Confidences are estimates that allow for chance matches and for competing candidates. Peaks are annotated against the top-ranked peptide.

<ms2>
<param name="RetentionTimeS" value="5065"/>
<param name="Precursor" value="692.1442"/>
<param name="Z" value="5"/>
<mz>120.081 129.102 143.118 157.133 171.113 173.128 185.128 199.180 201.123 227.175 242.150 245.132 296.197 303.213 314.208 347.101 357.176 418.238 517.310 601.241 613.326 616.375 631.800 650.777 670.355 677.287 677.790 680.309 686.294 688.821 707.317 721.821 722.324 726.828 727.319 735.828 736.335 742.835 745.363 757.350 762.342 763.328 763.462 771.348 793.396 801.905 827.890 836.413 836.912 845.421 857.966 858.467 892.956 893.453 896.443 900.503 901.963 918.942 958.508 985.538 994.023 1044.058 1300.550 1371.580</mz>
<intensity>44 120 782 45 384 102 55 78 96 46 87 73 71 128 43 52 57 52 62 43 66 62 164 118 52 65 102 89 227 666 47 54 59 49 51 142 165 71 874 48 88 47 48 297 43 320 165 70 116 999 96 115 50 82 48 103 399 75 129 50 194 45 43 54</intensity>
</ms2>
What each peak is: 303.213 (y2 +RK) | 418.238 (y3 +D) | 517.310 (y4 +V) | 616.375 (y5 +V) | 900.503 (y7 +HF) | 631.800 (y10^2+ +SC(cam)D) | 688.821 (y11^2+ +N) | 745.363 (y12^2+ +I) | 801.905 (y13^2+ +L) | 845.421 (y14^2+ +S) | 901.963 (y15^2+ +L) | 958.508 (y16^2+ +L) | 994.023 (y17^2+ +A) | 171.113 (b2 +GL) | 242.150 (b3 +A) | 357.176 (b4 +D) | 613.326 (b6 +KQ) | 670.355 (b7 +G) | 896.443 (b9 +PE) | 1300.550 (b12 +EC(cam)D) | 650.777 (b12^2+) | 1371.580 (b13 +A) | 686.294 (b13^2+) | 735.828 (b14^2+ +V) | 771.348 (b15^2+ +A) | 827.890 (b16^2+ +L) | 129.102 (y1-H2O) | 680.309 (y11-NH3^2+) | 793.396 (y13-NH3^2+) | 836.413 (y14-H2O^2+) | 836.912 (y14-NH3^2+) | 892.956 (y15-H2O^2+) | 893.453 (y15-NH3^2+) | 677.287 (b13-H2O^2+) | 726.828 (b14-H2O^2+) | 727.319 (b14-NH3^2+) | 762.342 (b15-H2O^2+) | 918.942 (b18-H2O^2+) | 143.118 (a2) | 157.133 (internal-LA-CO) | 173.128 (internal-LS-CO) | 185.128 (internal-LA) | 199.180 (internal-LL-CO) | 201.123 (internal-LS) | 227.175 (internal-LL) | 296.197 (internal-LLS-H2O) | 314.208 (internal-LLS) | 347.101 (internal-C(cam)DA) | 120.081 (imm. F) | 677.790 (b13-H2O^2+ iso1) | 736.335 (b14^2+ iso1)
Candidate sequences:
1. GLADKQGPEEC(cam)DAVALLSLINSC(cam)DHFVVDRK | near certain
Modifications: carbamidomethylation on C11 and carbamidomethylation on C23 | Elemental formula: C147H238N42O50S2 | Mass error: +0.9 ppm | Backbone bonds with an ion: 21 of 30 | Organism: Homo sapiens | Order not fixed by the main ion series: G1-L2, K5-Q6, P8-E9, E10-D12, S22-D24, H25-F26, R30-K31

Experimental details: Organism(s): Homo sapiens. Conditions of this sample: extract: K-GG peptide immunoprecipitation; dose: 15 mg protein input. Enzyme used for proteolysis: trypsin. How were the ions fragmented? By HCD.